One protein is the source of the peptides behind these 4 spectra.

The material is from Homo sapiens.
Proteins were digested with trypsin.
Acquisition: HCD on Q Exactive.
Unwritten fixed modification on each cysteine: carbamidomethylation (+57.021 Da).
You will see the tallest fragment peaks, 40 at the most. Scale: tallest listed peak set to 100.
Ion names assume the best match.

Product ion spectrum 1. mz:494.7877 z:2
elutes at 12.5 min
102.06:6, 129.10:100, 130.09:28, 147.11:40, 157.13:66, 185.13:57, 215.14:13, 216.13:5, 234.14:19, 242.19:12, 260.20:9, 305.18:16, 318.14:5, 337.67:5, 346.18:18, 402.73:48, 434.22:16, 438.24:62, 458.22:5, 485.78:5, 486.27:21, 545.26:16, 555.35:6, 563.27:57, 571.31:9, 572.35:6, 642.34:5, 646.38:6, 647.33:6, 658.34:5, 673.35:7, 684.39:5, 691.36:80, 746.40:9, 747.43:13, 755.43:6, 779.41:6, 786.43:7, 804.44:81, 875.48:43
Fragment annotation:
m/z 147.11: y1
m/z 234.14: y2
m/z 305.18: y3
m/z 434.22: y4
m/z 563.27: y5
m/z 691.36: y6
m/z 346.18: y6²⁺
m/z 804.44: y7
m/z 402.73: y7²⁺
m/z 875.48: y8
m/z 438.24: y8²⁺
m/z 185.13: b2
m/z 555.35: b5
m/z 684.39: b6
m/z 755.43: b7
m/z 129.10: y1-H2O
m/z 130.09: y1-NH3
m/z 216.13: y2-H2O
m/z 545.26: y5-H2O
m/z 673.35: y6-H2O
m/z 337.67: y6-NH3²⁺
m/z 786.43: y7-H2O
m/z 157.13: a2
m/z 485.78: p-H2O²⁺
m/z 486.27: p-NH3²⁺
m/z 242.19: internal-LK
m/z 458.22: internal-KEEA
m/z 102.06: imm(E)
ID: LALKEEASK
Est. probability: 0.99

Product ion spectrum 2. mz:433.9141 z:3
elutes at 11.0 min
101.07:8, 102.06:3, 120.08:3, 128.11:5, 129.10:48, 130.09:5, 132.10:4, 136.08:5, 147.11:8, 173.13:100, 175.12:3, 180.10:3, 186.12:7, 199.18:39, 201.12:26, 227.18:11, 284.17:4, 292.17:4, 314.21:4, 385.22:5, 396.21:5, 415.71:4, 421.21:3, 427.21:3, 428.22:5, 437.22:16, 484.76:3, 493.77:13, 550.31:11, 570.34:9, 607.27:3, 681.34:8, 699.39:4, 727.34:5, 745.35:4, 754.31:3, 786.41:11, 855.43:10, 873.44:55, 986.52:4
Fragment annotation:
m/z 147.11: y1
m/z 284.17: y2
m/z 385.22: y3
m/z 570.34: y5
m/z 786.41: y7
m/z 873.44: y8
m/z 437.22: y8²⁺
m/z 986.52: y9
m/z 493.77: y9²⁺
m/z 550.31: y10²⁺
m/z 201.12: b2
m/z 314.21: b3
m/z 129.10: y1-H2O
m/z 130.09: y1-NH3
m/z 855.43: y8-H2O
m/z 428.22: y8-H2O²⁺
m/z 484.76: y9-H2O²⁺
m/z 173.13: a2
m/z 186.12: internal-GK
m/z 199.18: internal-LI-CO
m/z 227.18: internal-LI
m/z 102.06: imm(E)
ID: TVLISSEGKTHK
Est. probability: 0.99

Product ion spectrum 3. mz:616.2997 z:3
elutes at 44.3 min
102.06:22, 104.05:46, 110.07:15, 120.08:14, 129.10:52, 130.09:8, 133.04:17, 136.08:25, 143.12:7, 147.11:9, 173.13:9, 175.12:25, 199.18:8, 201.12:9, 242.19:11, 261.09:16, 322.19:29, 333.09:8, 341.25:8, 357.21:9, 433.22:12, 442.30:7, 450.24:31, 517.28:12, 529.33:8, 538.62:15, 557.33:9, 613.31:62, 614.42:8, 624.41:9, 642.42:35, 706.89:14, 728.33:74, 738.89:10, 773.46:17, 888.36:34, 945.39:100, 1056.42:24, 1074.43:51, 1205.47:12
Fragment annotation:
m/z 175.12: y1
m/z 322.19: y2
m/z 450.24: y3
m/z 613.31: y4
m/z 728.33: y5
m/z 888.36: y6
m/z 945.39: y7
m/z 1074.43: y8
m/z 1205.47: y9
m/z 242.19: b2
m/z 341.25: b3
m/z 442.30: b4
m/z 529.33: b5
m/z 642.42: b6
m/z 773.46: b7
m/z 433.22: y3-NH3
m/z 1056.42: y8-H2O
m/z 624.41: b6-H2O
m/z 614.42: a6
m/z 173.13: internal-VT-CO
m/z 201.12: internal-VT
m/z 261.09: internal-ME
m/z 333.09: internal-GCD
m/z 102.06: imm(E)
m/z 104.05: imm(M)
m/z 120.08: imm(F)
m/z 133.04: imm(C(cam))
m/z 136.08: imm(Y)
ID: LKVTSLMEGCDYQFR
Est. probability: 0.98

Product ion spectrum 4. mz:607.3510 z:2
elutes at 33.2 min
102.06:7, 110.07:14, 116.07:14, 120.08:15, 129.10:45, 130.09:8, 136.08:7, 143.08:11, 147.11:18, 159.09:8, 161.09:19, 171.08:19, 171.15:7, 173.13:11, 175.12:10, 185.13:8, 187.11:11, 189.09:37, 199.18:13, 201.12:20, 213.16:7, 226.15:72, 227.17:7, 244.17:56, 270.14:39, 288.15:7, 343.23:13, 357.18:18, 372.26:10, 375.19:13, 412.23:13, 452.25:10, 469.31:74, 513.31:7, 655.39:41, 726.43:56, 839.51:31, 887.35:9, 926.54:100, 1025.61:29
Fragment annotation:
m/z 147.11: y1
m/z 244.17: y2
m/z 372.26: y3
m/z 469.31: y4
m/z 655.39: y5
m/z 726.43: y6
m/z 839.51: y7
m/z 926.54: y8
m/z 1025.61: y9
m/z 513.31: y9²⁺
m/z 189.09: b2
m/z 288.15: b3
m/z 375.19: b4
m/z 129.10: y1-H2O
m/z 130.09: y1-NH3
m/z 226.15: y2-H2O
m/z 171.08: b2-H2O
m/z 270.14: b3-H2O
m/z 357.18: b4-H2O
m/z 161.09: a2
m/z 173.13: internal-TV-CO
m/z 185.13: internal-LA
m/z 187.11: internal-VS
m/z 201.12: internal-TV
m/z 412.23: internal-WPK
m/z 159.09: imm(W)
ID: STVSLAWPKPK
Est. probability: 0.99

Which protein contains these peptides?
Titin (TTN, Q8WZ42).